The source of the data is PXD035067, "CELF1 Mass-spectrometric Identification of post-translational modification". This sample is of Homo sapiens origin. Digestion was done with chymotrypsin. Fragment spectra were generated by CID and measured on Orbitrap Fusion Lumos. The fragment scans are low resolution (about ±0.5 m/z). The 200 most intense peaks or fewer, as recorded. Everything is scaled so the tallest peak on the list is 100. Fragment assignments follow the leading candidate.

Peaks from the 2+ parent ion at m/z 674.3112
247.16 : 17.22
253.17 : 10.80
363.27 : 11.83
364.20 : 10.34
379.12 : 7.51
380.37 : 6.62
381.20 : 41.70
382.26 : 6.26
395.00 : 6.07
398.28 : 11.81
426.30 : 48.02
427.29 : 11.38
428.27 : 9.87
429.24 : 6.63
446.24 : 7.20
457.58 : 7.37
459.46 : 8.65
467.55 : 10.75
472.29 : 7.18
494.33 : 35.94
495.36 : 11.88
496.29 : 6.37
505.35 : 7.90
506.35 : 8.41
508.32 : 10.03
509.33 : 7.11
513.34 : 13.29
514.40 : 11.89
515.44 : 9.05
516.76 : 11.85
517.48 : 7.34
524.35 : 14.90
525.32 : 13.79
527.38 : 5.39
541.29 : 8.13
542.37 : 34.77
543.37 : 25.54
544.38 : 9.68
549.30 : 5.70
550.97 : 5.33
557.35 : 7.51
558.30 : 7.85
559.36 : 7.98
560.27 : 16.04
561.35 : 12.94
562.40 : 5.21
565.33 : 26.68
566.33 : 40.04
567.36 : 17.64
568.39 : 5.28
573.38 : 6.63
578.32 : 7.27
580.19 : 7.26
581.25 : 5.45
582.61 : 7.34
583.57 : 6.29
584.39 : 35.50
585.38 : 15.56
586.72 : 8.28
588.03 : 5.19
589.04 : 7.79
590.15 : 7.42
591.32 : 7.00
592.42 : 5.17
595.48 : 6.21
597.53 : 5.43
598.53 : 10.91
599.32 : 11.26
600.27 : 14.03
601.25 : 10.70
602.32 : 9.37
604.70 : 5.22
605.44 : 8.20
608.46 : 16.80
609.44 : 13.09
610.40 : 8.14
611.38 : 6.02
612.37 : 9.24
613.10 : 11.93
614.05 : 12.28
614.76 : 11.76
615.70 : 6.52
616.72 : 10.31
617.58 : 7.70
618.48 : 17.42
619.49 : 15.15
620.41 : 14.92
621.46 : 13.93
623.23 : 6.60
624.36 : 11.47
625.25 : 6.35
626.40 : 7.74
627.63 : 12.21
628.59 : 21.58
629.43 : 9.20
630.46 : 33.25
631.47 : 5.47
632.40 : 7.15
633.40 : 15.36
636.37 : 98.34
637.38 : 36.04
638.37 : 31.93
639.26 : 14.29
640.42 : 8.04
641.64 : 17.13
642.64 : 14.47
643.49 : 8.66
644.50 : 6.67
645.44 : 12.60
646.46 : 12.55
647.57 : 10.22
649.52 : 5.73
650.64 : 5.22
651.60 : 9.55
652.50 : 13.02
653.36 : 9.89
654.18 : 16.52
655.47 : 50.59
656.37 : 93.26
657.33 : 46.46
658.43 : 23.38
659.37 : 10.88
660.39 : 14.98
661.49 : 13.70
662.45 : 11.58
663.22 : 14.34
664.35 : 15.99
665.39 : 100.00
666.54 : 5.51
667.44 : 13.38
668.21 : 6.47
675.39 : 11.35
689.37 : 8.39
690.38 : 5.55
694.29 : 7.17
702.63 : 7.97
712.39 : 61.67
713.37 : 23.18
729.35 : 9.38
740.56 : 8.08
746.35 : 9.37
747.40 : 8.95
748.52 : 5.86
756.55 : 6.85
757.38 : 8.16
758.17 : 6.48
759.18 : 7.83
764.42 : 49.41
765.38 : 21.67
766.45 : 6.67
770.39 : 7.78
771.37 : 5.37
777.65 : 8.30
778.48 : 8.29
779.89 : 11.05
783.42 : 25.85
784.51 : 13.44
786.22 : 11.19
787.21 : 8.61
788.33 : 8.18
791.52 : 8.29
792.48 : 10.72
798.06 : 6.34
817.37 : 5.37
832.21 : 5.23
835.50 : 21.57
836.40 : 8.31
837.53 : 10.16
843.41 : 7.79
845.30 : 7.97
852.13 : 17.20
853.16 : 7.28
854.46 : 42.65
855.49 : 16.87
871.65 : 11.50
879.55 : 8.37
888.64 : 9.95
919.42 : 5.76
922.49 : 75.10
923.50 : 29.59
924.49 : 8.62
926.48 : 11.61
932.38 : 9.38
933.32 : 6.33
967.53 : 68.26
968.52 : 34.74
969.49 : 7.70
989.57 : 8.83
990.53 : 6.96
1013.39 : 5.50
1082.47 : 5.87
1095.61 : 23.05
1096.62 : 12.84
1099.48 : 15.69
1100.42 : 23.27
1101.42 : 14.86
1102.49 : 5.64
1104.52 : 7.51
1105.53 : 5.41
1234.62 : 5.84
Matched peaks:
- 665.39: prec-H2O++
- 636.37: y6+
- 922.49: y9+
- 967.53: b10+
- 712.39: b7+
- 764.42: y7+
- 426.30: b4+
- 854.46: b9+
- 381.20: y3+
- 566.33: b6-H2O+
- 637.38: y6+ iso1
- 494.33: y4+
- 584.39: b6+
- 968.52: b10+ iso1
- 923.50: y9+ iso1
- 565.33: y5+
- 783.42: b8+
- 713.37: b7+ iso1
- 1095.61: b11+
- 835.50: y8+
- 567.36: b6-H2O+ iso1
- 855.49: b9+ iso1
- 585.38: b6+ iso1
- 784.51: b8+ iso1
- 513.34: b5+
- 1096.62: b11+ iso1
- 398.28: a4+
- 427.29: b4+ iso1
- 253.17: y2+
- 694.29: b7-H2O+
- 382.26: y3+ iso1
Ranking:
* DNPVSAQAAIQSM(ox), near certain
Mods: oxidation on M13
Calculated monoisotopic mass: 1346.6136 Da
Error: -4.3 ppm
Intensity explained: 36%
Bonds covered: 8 of 12
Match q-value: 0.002
Protein: CUGBP Elav-like family member 1 (CELF1, Q92879)
Location: 450-462
Protein's organism: Homo sapiens
Neutral mass: 1346.608 Da
Stretches of unproven order: D1-V4, S12-M13